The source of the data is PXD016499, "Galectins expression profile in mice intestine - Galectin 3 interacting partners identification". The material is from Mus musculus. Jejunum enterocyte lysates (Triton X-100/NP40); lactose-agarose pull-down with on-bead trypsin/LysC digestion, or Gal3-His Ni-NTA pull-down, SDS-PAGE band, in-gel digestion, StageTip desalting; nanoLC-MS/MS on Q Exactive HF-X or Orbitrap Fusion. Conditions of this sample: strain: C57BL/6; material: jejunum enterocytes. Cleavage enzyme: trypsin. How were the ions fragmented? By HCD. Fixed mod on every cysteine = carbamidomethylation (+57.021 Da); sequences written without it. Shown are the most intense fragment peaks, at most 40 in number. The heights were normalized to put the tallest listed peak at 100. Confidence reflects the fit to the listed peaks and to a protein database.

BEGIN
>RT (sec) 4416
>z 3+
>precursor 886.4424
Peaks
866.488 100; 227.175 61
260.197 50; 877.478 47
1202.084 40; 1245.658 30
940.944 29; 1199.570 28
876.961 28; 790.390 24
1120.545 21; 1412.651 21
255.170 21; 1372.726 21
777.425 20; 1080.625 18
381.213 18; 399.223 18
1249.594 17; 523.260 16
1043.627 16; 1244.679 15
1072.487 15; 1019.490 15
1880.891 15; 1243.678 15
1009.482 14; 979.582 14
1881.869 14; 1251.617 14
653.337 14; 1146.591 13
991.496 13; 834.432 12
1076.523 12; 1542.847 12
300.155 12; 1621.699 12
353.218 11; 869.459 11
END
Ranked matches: {"[Acetyl]-LVSGIQHPGSAGVYETTQHFMDIK": 0.70}
Peak identities: 260.197 y2; 653.337 y5; 790.390 y6; 1019.490 y8; 1120.545 y9; 1249.594 y10; 1412.651 y11; 1880.891 y17; 940.944 y17++; 1009.482 y18++; 1202.084 y22++; 1251.617 y23++; 255.170 b2; 399.223 b4; 777.425 b7; 1146.591 b12; 1245.658 b13; 1076.523 b20++; 1199.570 b22++; 381.213 b4-H2O; 227.175 a2